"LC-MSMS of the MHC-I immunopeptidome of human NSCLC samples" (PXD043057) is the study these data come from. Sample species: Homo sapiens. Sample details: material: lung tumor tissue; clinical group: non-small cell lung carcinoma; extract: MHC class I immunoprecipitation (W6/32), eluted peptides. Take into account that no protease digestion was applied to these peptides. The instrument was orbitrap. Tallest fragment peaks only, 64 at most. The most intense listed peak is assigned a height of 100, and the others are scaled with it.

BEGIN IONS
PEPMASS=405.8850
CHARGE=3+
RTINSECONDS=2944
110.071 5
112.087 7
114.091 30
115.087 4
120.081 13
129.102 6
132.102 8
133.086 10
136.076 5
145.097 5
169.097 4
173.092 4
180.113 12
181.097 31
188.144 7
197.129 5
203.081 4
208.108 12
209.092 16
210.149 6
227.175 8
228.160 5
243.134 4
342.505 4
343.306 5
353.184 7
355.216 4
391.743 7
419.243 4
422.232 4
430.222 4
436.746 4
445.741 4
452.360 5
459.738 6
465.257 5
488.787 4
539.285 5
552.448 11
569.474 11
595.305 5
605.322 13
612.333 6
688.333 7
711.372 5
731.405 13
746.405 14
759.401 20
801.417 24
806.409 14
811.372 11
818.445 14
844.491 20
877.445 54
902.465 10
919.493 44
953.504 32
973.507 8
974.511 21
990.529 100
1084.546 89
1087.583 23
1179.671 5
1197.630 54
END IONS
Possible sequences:
- QPATGRWRML (0.99)
PTMs: none
Error: -0.9 ppm
Matched intensity: 49%
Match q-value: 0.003
Observed mass: 1214.633 Da
What each peak is:
132.102: y1+
419.243: y3+
605.322: y4+
818.445: y6+
919.493: y7+
990.529: y8+
1087.583: y9+
953.504: b8+
1084.546: b9+
114.091: y1-H2O+
801.417: y6-NH3+
902.465: y7-NH3+
973.507: y8-NH3+
208.108: b2-H2O+
209.092: b2-NH3+
145.097: internal AT-CO
169.097: internal PA
173.092: internal AT
112.087: immonium R-NH3